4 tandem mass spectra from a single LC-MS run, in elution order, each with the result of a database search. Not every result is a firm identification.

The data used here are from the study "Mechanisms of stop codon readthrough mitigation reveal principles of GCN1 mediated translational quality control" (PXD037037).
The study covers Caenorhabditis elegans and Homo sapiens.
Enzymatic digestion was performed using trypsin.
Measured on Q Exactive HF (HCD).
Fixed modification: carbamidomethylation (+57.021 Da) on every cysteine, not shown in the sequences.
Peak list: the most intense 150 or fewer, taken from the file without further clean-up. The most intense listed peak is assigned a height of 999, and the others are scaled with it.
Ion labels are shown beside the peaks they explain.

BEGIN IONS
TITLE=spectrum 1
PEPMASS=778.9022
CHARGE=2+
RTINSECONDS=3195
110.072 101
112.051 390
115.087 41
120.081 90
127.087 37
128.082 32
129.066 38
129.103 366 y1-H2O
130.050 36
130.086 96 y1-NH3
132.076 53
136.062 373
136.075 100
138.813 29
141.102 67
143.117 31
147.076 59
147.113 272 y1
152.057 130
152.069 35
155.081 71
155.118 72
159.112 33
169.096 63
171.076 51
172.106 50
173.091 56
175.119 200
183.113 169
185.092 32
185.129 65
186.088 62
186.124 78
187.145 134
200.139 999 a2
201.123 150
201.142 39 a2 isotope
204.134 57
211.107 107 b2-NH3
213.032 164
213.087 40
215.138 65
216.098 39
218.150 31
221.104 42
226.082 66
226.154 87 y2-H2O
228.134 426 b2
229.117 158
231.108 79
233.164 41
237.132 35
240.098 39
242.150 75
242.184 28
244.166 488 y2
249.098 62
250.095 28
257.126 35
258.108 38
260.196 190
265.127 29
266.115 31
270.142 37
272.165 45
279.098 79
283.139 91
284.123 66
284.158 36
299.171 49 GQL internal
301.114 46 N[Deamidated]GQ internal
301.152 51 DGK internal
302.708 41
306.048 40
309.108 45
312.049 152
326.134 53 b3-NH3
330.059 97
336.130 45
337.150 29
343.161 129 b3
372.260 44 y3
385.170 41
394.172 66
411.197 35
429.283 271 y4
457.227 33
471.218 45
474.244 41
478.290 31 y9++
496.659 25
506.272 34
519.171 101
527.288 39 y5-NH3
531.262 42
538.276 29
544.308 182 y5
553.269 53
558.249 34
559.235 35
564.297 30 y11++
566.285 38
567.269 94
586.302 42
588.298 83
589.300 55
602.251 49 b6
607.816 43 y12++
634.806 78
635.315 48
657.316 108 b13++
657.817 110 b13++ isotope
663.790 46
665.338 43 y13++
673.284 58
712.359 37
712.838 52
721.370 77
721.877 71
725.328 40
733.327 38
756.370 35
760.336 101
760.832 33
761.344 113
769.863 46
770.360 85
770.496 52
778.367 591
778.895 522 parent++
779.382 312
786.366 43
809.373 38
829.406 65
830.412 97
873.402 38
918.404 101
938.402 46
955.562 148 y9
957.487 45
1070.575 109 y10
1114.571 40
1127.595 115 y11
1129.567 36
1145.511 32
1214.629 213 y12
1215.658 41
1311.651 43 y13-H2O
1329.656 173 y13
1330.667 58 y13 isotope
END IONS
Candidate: NLDSGN[Deamidated]GQLIDGKPK
Match probability: 0.99
Other candidates: none close

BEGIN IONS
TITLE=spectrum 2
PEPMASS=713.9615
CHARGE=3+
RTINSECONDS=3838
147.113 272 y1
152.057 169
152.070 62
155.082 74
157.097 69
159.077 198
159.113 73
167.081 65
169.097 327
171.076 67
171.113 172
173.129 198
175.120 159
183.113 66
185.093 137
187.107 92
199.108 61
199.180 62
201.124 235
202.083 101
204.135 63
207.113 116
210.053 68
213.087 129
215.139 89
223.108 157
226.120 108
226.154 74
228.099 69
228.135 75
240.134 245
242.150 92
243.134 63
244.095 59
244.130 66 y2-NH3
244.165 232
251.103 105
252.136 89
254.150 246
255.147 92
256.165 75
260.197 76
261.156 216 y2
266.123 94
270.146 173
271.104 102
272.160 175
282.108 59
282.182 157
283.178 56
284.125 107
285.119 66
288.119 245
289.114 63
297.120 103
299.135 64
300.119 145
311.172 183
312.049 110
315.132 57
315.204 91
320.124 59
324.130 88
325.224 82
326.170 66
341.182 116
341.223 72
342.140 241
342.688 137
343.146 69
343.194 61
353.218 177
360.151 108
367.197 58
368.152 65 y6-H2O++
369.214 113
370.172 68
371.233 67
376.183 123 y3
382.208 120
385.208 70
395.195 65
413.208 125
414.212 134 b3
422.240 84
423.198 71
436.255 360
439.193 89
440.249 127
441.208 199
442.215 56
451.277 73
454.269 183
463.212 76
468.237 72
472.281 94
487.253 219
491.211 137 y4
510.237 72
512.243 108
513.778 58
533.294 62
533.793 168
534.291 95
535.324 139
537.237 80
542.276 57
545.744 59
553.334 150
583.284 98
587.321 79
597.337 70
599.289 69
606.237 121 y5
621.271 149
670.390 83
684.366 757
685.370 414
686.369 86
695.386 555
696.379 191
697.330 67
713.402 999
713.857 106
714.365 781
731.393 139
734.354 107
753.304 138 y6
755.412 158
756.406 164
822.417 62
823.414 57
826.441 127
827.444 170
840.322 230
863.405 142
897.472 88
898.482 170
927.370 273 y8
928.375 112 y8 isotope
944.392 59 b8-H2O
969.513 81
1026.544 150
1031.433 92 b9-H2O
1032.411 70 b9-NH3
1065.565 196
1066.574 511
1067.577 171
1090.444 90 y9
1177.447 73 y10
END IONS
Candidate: YLHQ[Deamidated]GCTTSYSSFDDDNK as its M+1 isotope
Match probability: 0.90
Other candidates: none close

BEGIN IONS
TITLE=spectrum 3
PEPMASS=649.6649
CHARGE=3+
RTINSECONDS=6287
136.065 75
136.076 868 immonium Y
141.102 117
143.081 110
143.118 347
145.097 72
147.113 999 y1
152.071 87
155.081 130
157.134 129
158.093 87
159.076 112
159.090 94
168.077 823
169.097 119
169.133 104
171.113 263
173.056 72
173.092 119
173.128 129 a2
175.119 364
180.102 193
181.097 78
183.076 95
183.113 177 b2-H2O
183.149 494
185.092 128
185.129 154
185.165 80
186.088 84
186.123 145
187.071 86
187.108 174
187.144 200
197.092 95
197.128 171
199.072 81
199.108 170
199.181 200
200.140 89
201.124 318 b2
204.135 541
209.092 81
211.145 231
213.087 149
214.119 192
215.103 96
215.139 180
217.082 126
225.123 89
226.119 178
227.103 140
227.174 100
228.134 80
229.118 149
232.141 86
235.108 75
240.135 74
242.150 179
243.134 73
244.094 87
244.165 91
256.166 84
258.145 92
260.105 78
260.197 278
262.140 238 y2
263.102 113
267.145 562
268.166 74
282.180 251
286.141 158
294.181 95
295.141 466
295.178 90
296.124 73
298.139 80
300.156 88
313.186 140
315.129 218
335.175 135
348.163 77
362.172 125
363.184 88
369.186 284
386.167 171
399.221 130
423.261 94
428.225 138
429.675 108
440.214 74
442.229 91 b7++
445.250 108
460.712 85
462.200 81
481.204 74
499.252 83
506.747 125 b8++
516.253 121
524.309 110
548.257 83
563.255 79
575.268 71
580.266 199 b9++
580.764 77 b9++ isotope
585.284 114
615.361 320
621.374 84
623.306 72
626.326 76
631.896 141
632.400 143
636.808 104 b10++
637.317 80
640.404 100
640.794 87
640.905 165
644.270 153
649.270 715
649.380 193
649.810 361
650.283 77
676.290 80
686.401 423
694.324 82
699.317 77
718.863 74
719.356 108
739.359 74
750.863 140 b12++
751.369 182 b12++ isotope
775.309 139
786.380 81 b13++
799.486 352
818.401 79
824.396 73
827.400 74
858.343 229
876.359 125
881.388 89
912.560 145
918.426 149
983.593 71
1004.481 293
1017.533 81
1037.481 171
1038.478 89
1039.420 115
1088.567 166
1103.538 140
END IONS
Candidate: ISERPYHEM[Oxidation]LLDAIDK as its M+1 isotope
Match probability: 0.99
Other candidates: none close

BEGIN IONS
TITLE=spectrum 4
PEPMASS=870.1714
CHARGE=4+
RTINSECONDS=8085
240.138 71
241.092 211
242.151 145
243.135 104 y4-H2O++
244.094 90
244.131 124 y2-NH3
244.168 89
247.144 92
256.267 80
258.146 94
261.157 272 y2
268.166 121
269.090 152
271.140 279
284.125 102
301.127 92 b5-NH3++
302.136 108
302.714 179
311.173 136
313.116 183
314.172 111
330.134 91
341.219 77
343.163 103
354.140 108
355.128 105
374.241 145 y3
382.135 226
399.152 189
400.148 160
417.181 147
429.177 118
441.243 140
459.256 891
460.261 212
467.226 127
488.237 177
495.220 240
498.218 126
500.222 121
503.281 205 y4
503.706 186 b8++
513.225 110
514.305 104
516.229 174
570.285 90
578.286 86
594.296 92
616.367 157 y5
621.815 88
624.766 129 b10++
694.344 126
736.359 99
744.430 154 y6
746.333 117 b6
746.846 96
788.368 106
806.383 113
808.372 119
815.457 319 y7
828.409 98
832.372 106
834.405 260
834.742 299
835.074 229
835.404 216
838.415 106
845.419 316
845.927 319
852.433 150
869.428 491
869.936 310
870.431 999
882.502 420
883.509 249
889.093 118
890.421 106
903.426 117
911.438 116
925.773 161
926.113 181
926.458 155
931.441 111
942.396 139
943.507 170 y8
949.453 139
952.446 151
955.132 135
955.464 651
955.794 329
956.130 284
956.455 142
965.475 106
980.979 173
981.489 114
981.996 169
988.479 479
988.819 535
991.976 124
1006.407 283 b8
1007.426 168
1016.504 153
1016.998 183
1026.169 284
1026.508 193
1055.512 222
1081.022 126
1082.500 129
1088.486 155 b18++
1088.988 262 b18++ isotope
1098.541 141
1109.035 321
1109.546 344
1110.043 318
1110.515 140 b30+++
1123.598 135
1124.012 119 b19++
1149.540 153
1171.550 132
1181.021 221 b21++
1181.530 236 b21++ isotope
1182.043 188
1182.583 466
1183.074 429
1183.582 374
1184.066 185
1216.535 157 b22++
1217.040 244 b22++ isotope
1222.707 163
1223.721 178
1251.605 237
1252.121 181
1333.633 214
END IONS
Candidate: ARNEM[Oxidation]QMELEELGDRLDEAGGATQAQIELNK as its M+2 isotope
Match probability: 0.80
Other candidates: ARNEMQM[Oxidation]ELEELGDRLDEAGGATQAQIELNK as its M+2 isotope - 0.20